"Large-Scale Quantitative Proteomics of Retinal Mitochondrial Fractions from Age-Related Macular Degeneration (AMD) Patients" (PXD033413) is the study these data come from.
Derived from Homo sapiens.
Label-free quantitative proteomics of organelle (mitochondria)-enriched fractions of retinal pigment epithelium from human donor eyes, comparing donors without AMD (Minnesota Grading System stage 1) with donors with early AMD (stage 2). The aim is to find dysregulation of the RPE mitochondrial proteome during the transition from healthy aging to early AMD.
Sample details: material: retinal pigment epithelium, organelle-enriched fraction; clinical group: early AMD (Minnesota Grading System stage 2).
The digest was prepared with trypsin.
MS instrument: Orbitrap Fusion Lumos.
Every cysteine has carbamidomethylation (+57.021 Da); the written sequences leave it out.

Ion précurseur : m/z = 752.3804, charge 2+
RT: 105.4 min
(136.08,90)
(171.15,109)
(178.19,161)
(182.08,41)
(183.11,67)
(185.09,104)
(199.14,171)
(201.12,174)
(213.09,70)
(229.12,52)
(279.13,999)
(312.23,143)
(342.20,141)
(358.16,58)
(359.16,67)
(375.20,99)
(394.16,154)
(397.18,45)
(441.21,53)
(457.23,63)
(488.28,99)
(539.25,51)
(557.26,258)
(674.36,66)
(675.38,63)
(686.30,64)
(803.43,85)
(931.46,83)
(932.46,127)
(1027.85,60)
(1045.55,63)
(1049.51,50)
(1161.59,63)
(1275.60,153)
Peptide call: VVILDEPTSGVDPY 85%
PTMs: none | Chemical formula: C68H106N14O24 | Share of listed intensity explained: 62% | Bonds covered: 5 of 13 | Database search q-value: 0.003 | Observed mass: 1502.746 Da | Specificity: one end was not made by the enzyme | Residues the ladder does not order: L4-V11
Matched peaks:
(136.08,90) [imm(Y)]
(171.15,109) [a2]
(178.19,161) [unassigned]
(182.08,41) [y1]
(183.11,67) [unassigned]
(185.09,104) [DP-CO internal]
(199.14,171) [b2]
(201.12,174) [LD-CO internal]
(213.09,70) [DP internal]
(229.12,52) [LD internal]
(279.13,999) [y2]
(312.23,143) [b3]
(342.20,141) [ILD internal]
(358.16,58) [LDE internal]
(359.16,67) [unassigned]
(375.20,99) [unassigned]
(394.16,154) [y3]
(397.18,45) [unassigned]
(441.21,53) [unassigned]
(457.23,63) [unassigned]
(488.28,99) [unassigned]
(539.25,51) [unassigned]
(557.26,258) [PTSGVD internal]
(674.36,66) [unassigned]
(675.38,63) [unassigned]
(686.30,64) [unassigned]
(803.43,85) [unassigned]
(931.46,83) [unassigned]
(932.46,127) [unassigned]
(1027.85,60) [unassigned]
(1045.55,63) [unassigned]
(1049.51,50) [unassigned]
(1161.59,63) [unassigned]
(1275.60,153) [unassigned]